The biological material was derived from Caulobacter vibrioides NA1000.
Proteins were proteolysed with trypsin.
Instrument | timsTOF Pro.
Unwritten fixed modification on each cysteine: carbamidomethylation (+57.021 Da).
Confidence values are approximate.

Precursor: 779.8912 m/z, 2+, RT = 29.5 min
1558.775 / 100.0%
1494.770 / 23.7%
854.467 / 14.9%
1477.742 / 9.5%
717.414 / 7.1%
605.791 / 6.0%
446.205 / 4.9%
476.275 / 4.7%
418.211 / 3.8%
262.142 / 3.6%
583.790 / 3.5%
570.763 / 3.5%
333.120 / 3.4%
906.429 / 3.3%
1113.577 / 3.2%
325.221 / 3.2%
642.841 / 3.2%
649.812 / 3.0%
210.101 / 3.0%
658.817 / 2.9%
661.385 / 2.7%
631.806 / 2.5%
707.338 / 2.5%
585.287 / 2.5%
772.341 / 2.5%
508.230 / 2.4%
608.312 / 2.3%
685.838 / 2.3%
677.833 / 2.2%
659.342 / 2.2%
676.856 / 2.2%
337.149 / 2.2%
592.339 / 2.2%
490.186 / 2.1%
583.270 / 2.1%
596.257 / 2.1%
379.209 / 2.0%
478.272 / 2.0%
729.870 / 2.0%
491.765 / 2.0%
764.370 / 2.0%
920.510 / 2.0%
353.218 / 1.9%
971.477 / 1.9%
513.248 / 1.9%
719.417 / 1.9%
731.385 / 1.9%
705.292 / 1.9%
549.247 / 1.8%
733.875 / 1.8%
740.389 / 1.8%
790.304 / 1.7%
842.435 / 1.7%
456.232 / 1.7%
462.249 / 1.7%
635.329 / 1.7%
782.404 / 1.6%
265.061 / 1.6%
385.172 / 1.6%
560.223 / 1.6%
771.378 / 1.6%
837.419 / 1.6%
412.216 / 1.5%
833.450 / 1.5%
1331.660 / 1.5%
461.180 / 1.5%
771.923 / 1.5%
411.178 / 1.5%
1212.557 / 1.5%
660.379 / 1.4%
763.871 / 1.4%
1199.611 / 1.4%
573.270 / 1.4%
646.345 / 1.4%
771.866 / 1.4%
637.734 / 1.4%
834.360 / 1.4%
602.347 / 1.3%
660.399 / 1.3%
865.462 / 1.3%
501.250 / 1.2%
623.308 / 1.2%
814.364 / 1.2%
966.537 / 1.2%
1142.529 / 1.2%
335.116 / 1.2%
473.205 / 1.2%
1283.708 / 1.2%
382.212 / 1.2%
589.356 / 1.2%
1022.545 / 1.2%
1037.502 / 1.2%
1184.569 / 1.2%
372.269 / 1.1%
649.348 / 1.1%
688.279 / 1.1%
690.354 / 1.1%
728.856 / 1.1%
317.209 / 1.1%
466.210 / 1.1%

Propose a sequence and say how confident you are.
M[+15.9949]QGLMQHGALTLDK [confident]

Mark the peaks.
{"262.14": "y2", "333.12": "b3", "418.21": "a4", "446.21": "b4", "476.28": "y4", "491.77": "y9++", "513.25": "b5-CH4SO", "560.22": "b5-NH3", "589.36": "y5", "660.40": "y6", "688.28": "b6-NH3", "705.29": "b6", "717.41": "y7", "771.38": "parent-NH3++", "854.47": "y8", "906.43": "b9-CH4SO", "1113.58": "y10", "1184.57": "b11", "1558.78": "parent"}

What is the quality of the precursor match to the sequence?
Calc. m/z 779.8894, error +2.3 ppm.